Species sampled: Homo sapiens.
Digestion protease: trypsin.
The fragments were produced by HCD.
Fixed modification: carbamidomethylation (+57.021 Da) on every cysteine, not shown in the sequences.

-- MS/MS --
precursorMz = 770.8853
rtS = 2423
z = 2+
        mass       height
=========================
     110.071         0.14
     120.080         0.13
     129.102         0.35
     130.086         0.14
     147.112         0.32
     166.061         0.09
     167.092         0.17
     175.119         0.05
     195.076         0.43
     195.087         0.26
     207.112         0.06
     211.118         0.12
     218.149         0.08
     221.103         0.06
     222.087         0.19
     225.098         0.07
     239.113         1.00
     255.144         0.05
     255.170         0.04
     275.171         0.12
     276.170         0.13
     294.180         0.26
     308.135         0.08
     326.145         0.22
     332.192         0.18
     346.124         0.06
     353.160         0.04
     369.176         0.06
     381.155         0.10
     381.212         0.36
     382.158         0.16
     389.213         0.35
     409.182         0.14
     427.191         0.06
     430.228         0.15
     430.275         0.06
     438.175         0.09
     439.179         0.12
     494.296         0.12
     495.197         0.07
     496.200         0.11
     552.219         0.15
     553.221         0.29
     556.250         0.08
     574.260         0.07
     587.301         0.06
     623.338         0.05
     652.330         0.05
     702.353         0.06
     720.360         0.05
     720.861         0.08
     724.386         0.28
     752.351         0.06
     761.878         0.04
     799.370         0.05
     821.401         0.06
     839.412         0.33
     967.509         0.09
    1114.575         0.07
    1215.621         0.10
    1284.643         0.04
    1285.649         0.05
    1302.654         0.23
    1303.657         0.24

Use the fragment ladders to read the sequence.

With a charge of 2+, the precursor at m/z 770.8853 amounts to 1539.756 Da as a neutral molecule.

y ions in order from the C-terminus, measured from water plus a proton (19.018):
y1 147.112: +128.094 = K
y2 294.180: +147.068 = F
y3 381.212: +87.032 = S
y4 494.296: +113.084 = L/I
y5 623.338: +129.042 = E
y6 724.386: +101.048 = T
y7 839.412: +115.026 = maybe D
y8 967.509: +128.097 = K
y9 1114.575: +147.066 = F
y10 1215.621: +101.046 = T
y11 1302.654: +87.033 = S
MH+ exceeds the last y ion by 238.11, corresponding to maybe H + T; order not shown

In the b series, reading runs from the N-terminus and begins at a proton (1.007):
b2 239.113: +238.106 = maybe H + T; order not shown
b3 326.145: +87.032 = S
b4 427.191: +101.046 = T
b5 574.260: +147.069 = F
b6 702.353: +128.093 = K

Reading, N- to C-terminus: [238.106 Da]STFK[115.026 Da]TELSFK (unresolved stretches are given as masses). Leu and Ile weigh the same, so both are written L.

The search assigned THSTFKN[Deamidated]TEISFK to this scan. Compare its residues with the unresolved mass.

The gap of 238.106 is TH, calculated 238.107.
The gap of 115.026 is N[Deamidated], calculated 115.027.
Its calculated mass is 1539.757 Da, and the precursor gives 1539.756.

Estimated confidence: 99%
Fragment annotation:
* 239.113 = b2
* 381.212 = y3
* 129.102 = y1-H2O
* 839.412 = y7
* 147.112 = y1
* 724.386 = y6
* 294.180 = y2
* 1303.657 = y11 iso1
* 1302.654 = y11
* 326.145 = b3
* 130.086 = y1-NH3
* 110.071 = immonium H
* 409.182 = b4-H2O
* 276.170 = y2-H2O
* 120.080 = immonium F
* 494.296 = y4
* 211.118 = a2
* 1215.621 = y10
* 967.509 = y8
* 308.135 = b3-H2O
* 720.861 = y12++ iso1
* 556.250 = b5-H2O
* 1114.575 = y9
* 574.260 = b5
* 225.098 = internal HS
* 702.353 = b6
* 221.103 = b2-H2O
* 346.124 = internal N[Deamidated]TE
* 821.401 = y7-H2O
* 427.191 = b4
* 623.338 = y5
* 720.360 = y12++
* 799.370 = b7-H2O
* 1285.649 = y11-H2O iso1
* 761.878 = precursor-H2O++
* 1284.643 = y11-H2O